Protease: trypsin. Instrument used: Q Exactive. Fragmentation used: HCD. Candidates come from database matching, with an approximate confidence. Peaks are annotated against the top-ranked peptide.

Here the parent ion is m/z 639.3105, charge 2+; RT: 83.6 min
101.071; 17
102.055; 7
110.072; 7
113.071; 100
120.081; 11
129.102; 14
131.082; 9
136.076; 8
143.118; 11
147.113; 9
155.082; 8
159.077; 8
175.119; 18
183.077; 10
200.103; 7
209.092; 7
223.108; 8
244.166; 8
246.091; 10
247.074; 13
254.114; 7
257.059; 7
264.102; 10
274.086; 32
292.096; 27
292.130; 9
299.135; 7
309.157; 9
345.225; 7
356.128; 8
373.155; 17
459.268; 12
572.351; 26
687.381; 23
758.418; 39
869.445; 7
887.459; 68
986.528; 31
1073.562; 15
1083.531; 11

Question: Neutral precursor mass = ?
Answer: Mass (neutral) 1276.606 Da, computed as (m/z − 1.00728) × 2.

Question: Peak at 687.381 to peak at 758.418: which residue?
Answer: The separation is 71.037, consistent with alanine (A) at residue mass 71.037.

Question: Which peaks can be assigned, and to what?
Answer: {"y1": 175.12, "y3": 345.23, "y4": 459.27, "y5": 572.35, "y6": 687.38, "y7": 758.42, "y8": 887.46, "y9": 986.53, "y10": 1073.56, "b2": 292.10, "y8-18": 869.45, "b2-18": 274.09, "b3-18": 373.16, "a2": 264.10, "immonium E": 102.06}

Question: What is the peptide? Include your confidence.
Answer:
1. (+57.02)-M(+15.99)SVEADINGLR - 0.90

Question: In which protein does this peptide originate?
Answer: Keratin, type I cytoskeletal 14 (KRT14, P02533), residues 212 to 222; the same sequence is also encoded elsewhere (other genes: 1).

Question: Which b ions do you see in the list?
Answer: b2.

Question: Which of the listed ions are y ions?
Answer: y1, y3, y4, y5, y6, y7, y8, y9 and y10.

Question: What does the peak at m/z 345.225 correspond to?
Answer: m/z 345.225, ion y3, the last 3 residues (GLR), charge 1+.